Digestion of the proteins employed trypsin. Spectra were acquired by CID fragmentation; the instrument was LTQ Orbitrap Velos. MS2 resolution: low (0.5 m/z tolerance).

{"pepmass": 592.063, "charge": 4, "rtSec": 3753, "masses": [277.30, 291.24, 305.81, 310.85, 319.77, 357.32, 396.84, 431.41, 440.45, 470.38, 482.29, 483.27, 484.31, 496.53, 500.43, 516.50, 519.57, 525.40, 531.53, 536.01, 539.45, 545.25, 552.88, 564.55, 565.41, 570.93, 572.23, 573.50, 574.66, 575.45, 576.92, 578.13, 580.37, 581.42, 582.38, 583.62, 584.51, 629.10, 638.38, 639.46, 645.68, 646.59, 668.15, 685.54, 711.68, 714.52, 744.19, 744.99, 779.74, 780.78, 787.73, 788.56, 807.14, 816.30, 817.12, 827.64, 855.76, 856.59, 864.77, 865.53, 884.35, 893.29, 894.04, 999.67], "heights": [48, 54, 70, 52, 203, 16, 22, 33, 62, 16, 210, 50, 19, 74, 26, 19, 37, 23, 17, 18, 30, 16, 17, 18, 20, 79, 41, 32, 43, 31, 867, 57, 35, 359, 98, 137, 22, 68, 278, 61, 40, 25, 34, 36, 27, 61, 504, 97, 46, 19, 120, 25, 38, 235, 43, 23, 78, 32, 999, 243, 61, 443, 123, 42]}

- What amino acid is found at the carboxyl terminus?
  That is lysine (K).

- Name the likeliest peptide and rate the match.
  RGPGGGVGPGSPVEMLADRLDLSK
ID confidence: 99%

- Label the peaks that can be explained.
  * 744.19 = y13²⁺
* 787.73 = y14²⁺
* 816.30 = y15²⁺
* 864.77 = y16²⁺
* 576.92 = y16³⁺
* 893.29 = y17²⁺
* 999.67 = y20²⁺
* 482.29 = b6
* 581.42 = b7
* 638.38 = b8
* 319.77 = b8²⁺
* 483.27 = b6 isotope
* 582.38 = b7 isotope
* 639.46 = b8 isotope

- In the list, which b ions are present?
  b6, b7 and b8.